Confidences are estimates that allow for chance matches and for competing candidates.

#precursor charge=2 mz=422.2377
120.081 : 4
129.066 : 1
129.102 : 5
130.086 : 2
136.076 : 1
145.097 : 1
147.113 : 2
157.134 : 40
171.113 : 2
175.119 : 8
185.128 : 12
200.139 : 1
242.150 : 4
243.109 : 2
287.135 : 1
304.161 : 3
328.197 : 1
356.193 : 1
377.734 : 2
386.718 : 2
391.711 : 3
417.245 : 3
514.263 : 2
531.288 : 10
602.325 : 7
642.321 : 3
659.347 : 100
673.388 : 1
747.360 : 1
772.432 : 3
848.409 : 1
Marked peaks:
mz,ion
175.119,y1
304.161,y2
417.245,y3
531.288,y4
602.325,y5
659.347,y6
772.432,y7
386.718,y7 2+
185.128,b2
242.150,b3
287.135,y2-NH3
514.263,y4-NH3
642.321,y6-NH3
157.134,a2
129.066,int GA
171.113,int LG
243.109,int GAN
356.193,int LGAN
Call: ALGANIER 99%
Modified residues: none | Calculated monoisotopic mass: 842.4610 Da | Mass error: -0.2 ppm | Matched intensity: 88% | Bonds covered: 7 of 7 | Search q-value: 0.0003 | Observed mass: 842.461 Da

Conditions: The proteins had been digested by trypsin. Tandem mass spectra were obtained on Q Exactive HF.